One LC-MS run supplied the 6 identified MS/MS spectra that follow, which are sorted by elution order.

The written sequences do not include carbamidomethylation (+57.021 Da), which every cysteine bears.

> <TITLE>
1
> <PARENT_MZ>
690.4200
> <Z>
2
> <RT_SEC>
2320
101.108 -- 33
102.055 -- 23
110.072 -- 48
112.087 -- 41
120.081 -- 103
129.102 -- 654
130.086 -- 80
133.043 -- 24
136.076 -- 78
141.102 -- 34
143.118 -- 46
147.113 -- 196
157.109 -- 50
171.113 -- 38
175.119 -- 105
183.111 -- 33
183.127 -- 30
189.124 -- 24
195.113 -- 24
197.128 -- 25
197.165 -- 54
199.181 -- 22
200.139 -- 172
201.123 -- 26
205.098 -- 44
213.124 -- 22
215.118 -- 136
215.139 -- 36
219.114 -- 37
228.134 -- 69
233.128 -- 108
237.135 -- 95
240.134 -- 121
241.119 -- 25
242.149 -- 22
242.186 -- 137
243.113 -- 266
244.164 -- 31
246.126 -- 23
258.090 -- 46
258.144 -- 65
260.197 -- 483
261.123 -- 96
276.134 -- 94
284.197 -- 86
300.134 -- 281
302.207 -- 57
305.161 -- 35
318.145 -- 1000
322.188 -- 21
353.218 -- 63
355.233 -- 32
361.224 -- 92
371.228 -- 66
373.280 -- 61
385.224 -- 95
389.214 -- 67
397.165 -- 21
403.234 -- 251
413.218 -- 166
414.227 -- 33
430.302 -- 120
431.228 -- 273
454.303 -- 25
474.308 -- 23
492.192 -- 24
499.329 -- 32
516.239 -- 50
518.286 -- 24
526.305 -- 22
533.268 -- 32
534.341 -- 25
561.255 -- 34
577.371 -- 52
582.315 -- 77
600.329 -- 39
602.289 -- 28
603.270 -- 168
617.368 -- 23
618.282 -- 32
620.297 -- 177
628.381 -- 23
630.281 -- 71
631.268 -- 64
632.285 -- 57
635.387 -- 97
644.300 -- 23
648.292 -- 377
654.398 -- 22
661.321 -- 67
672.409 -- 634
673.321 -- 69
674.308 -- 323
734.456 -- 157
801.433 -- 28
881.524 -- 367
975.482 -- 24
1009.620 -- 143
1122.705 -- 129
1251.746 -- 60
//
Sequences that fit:
1) KELKFVTLVFR (fairly confident, 90%)
Protein: Prostatic acid phosphatase (ACP3, P15309)
Matched peaks:
  881.524 y7
  734.456 y6
  1009.620 y8
  1122.705 y9
  240.134 b2-H2O
  175.119 y1
  120.081 imm(F)
  635.387 y5
  371.228 b3
  258.144 b2
  353.218 b3-H2O
  1251.746 y10
  157.109 y1-H2O
  112.087 imm(R-NH3)
  305.161 y2-NH3
  101.108 a1
  499.329 b4
  534.341 y4
  241.119 b2-NH3
  102.055 imm(E)
  628.381 b5-H2O
  322.188 y2

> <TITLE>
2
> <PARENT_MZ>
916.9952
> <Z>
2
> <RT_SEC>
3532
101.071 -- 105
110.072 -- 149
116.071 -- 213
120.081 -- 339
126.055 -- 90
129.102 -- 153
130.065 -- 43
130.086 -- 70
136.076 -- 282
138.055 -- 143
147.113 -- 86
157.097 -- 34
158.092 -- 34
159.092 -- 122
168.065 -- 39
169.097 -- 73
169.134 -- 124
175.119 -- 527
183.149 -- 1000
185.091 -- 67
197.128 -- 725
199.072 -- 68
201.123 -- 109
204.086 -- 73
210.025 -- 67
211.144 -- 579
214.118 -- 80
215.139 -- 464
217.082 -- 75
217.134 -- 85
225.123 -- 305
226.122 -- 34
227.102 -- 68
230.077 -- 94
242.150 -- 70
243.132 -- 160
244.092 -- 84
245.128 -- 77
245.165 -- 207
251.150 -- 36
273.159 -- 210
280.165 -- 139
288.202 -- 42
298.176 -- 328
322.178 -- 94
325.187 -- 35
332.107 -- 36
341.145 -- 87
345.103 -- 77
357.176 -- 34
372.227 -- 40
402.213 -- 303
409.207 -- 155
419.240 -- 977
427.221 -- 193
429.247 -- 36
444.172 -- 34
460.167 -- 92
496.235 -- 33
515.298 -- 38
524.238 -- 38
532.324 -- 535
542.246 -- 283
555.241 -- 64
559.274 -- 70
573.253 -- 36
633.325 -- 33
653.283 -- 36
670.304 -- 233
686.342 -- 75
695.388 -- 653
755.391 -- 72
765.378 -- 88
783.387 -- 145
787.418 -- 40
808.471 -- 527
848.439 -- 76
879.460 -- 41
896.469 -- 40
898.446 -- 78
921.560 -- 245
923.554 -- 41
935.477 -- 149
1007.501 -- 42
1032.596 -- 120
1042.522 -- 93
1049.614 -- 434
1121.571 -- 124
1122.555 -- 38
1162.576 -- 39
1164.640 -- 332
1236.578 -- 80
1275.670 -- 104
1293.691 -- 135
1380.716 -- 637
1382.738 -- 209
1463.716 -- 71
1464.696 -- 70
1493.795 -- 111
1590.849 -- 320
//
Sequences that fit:
1) (ac)-TVPLSEDQLLYLPFR (confident, 99%)
Protein: Prostatic acid phosphatase (ACP3, P15309)
Matched peaks:
  183.149 int. PL-CO
  419.240 y3
  197.128 int. VP
  695.388 y5
  1380.716 y11
  211.144 int. PL
  532.324 y4
  808.471 y6
  175.119 y1
  215.139 a2
  1049.614 y8
  120.081 imm(F)
  1164.640 y9
  298.176 int. PLS
  1590.849 y13
  225.123 b2-H2O
  402.213 y3-NH3
  542.246 int. PLSED
  136.076 imm(Y)
  921.560 y7
  670.304 int. PLSEDQ
  116.071 a1
  427.221 int. PLSE
  243.132 b2
  280.165 int. PLS-H2O
  1293.691 y10
  169.134 int. VP-CO
  1121.571 b10-NH3
  1032.596 y8-NH3
  1493.795 y12
  201.123 int. LS
  101.071 imm(Q)
  1275.670 y10-H2O
  322.178 b3-H2O
  460.167 int. SEDQ
  217.134 int. PF-CO
  244.092 int. DQ
  245.128 int. PF
  217.082 int. SE
  242.150 int. QL
  199.072 int. SE-H2O
  1007.501 b9-H2O
  787.418 y13-NH3++
  515.298 y4-NH3
  332.107 int. SED
  357.176 int. DQL
  158.092 y1-NH3

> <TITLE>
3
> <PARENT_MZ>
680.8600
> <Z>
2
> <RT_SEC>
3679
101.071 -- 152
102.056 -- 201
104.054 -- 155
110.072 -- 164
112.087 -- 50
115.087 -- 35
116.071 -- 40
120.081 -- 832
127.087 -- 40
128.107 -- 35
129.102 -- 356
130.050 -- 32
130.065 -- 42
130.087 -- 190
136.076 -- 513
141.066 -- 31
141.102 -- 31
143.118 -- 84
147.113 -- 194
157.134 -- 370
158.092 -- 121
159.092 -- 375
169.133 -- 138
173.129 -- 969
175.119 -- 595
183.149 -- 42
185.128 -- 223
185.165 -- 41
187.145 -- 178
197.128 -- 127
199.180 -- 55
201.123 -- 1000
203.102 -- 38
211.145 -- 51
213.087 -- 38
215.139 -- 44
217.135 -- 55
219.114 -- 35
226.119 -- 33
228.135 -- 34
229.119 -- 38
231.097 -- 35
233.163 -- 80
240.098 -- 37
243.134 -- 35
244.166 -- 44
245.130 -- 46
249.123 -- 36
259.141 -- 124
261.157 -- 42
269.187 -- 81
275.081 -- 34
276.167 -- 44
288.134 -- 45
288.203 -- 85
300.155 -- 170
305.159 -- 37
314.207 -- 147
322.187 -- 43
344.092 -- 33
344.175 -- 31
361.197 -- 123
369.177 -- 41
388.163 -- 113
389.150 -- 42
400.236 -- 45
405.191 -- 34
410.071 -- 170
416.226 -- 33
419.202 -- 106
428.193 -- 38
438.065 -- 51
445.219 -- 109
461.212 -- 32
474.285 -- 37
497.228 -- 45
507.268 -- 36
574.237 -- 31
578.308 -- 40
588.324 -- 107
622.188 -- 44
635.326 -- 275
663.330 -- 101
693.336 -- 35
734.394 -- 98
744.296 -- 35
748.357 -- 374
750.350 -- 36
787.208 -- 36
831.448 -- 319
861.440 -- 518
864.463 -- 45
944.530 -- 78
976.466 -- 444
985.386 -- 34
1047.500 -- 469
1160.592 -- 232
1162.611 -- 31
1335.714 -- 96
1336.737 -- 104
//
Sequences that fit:
1) SLLADICNLWR (fairly confident, 90%)
Protein: Alpha-N-acetylgalactosaminidase (NAGA, P17050)
Matched peaks:
  201.123 b2
  173.129 a2
  175.119 y1
  861.440 y6
  1047.500 y8
  976.466 y7
  159.092 imm(W)
  748.357 y5
  157.134 int. LA-CO
  1160.592 y9
  185.128 int. LA
  300.155 int. LAD
  314.207 b3
  361.197 y2
  158.092 y1-NH3
  388.163 int. ICN
  588.324 y4
  112.087 imm(R-NH3)
  389.150 int. DIC
  229.119 int. DI
  474.285 y3
  228.135 int. NL
  275.081 int. CN
  344.175 y2-NH3

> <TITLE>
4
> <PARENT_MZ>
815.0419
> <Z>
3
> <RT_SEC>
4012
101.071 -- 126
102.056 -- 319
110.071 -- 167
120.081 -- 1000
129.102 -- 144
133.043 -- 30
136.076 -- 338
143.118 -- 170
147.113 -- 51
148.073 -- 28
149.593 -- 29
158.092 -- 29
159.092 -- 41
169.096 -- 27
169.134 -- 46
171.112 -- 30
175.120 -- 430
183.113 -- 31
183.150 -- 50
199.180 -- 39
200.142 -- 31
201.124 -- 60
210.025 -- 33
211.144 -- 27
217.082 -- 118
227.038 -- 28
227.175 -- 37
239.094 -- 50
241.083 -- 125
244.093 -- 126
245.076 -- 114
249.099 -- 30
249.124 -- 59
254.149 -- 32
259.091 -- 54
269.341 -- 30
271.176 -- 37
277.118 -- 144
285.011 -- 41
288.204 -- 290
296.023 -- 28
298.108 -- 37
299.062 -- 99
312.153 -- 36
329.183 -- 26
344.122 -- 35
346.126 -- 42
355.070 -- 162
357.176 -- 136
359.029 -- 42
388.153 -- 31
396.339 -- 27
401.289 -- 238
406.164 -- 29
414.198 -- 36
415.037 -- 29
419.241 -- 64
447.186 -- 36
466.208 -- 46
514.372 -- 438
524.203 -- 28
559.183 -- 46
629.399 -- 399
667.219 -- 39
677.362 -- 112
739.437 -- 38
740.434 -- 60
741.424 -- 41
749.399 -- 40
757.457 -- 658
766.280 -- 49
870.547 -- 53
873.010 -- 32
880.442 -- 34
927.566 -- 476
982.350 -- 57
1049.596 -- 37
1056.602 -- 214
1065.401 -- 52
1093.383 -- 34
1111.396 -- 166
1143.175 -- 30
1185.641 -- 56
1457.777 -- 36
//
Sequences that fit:
1) YN(deam)GGNCVTDEFEEGIQDIILR (fairly confident, 90%)
2) YNGGN(deam)CVTDEFEEGIQDIILR (doubtful, 10%)
Protein: BAG family molecular chaperone regulator 5 (BAG5, Q9UL15)
Matched peaks (first sequence):
  120.081 imm(F)
  757.457 y6
  927.566 y8
  514.372 y4
  175.120 y1
  629.399 y5
  136.076 imm(Y)
  102.056 imm(E)
  288.204 y2
  401.289 y3
  1056.602 y9
  143.118 int. GI-CO
  1111.396 b10
  277.118 int. EF
  357.176 int. IQD
  244.093 int. QD
  101.071 imm(Q)
  241.083 int. EE-H2O
  217.082 int. TD
  245.076 int. DE
  201.124 int. VT
  740.434 y6-NH3
  249.124 int. EF-CO
  982.350 b9
  1185.641 y10
  259.091 int. EE
  870.547 y7
  766.280 b7
  346.126 int. TDE
  199.180 int. II-CO
  667.219 b6
  739.437 y6-H2O
  227.175 int. II
  271.176 y2-NH3
  414.198 int. GIQD
  344.122 int. N(deam)GGN
  1093.383 b10-H2O
  880.442 y15-NH3++
  183.113 int. VT-H2O
  388.153 int. EFE-H2O
  133.043 imm(C(cam))
  171.112 int. GI
  158.092 y1-NH3
  406.164 int. EFE

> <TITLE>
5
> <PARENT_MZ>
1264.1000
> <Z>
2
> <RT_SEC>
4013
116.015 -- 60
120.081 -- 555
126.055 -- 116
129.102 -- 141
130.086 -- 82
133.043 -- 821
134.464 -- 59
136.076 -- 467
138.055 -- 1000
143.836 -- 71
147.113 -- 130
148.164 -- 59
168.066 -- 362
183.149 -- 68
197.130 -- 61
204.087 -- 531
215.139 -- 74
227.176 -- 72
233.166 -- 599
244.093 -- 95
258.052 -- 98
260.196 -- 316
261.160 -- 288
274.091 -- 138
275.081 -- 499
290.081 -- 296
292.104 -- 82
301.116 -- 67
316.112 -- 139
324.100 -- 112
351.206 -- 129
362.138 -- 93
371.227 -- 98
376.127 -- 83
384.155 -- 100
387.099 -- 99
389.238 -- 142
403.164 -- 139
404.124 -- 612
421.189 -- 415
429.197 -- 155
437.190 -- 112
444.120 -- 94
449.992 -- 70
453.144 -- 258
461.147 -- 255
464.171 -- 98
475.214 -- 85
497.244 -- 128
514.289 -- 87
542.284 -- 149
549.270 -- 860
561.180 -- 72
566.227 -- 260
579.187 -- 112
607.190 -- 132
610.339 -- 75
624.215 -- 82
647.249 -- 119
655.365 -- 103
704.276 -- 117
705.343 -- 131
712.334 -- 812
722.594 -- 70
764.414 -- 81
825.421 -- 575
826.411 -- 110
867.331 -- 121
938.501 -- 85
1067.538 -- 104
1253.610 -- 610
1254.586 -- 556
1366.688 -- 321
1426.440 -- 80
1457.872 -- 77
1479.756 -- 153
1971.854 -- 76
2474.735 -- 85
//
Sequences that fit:
1) FICNEGYYLIGEEILYCELK with an M+1 precursor (fairly confident, 85%)
Protein: Membrane cofactor protein (CD46, P15529)
Matched peaks:
  549.270 y4
  133.043 imm(C(cam))
  712.334 y5
  404.124 int. CNE
  1253.610 y10
  233.166 a2
  825.421 y6
  1254.586 parent-H2O++
  120.081 imm(F)
  275.081 int. CN
  136.076 imm(Y)
  421.189 b3
  1366.688 y11
  260.196 y2
  290.081 int. CE
  261.160 b2
  566.227 int. LYCE
  453.144 int. YCE
  461.147 int. CNEG
  429.197 int. IGEE
  1479.756 y12
  389.238 y3
  129.102 y1-H2O
  316.112 int. GEE
  403.164 int. CEL
  147.113 y1
  867.331 b7-NH3
  647.249 b5-NH3
  704.276 b6-NH3
  324.100 int. YC
  1067.538 y8
  384.155 int. GYY
  371.227 y3-H2O
  244.093 int. NE
  938.501 y7
  130.086 y1-NH3
  227.176 int. LI
  301.116 int. NEG

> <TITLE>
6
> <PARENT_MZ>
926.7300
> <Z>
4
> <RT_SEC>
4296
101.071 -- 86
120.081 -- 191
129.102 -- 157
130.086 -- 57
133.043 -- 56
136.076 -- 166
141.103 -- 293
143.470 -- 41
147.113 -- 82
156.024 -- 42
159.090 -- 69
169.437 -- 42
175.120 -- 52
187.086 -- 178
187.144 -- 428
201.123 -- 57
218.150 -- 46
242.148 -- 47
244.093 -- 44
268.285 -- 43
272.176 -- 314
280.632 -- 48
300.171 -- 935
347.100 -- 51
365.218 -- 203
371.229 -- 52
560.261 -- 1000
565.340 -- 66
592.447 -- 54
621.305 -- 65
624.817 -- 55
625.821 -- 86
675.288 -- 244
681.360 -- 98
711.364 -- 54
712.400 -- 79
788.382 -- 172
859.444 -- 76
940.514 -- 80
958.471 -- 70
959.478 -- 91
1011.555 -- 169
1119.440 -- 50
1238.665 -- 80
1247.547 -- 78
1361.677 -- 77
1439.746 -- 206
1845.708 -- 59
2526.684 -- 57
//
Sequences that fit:
1) (ac)-SAVPSPCGKYYTLNGSKLWISNGGLADIFTVFAK (fairly confident, 90%)
Protein: Very long-chain specific acyl-CoA dehydrogenase, mitochondrial (ACADVL, P49748)
Matched peaks:
  1439.746 y14
  365.218 y3
  120.081 imm(F)
  1011.555 y9
  136.076 imm(Y)
  129.102 y1-H2O
  147.113 y1
  1238.665 y12
  940.514 y8
  712.400 y6
  159.090 imm(W)
  565.340 y5
  130.086 y1-NH3
  201.123 y2-NH3
  133.043 imm(C(cam))
  711.364 y14-H2O++
  242.148 int. GLA
  218.150 y2

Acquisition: organism=Homo sapiens. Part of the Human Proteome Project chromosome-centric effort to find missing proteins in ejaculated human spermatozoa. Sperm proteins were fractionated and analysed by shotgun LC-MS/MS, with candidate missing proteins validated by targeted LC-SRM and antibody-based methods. Sample details: material: ejaculated spermatozoa. Precursors were fragmented using HCD.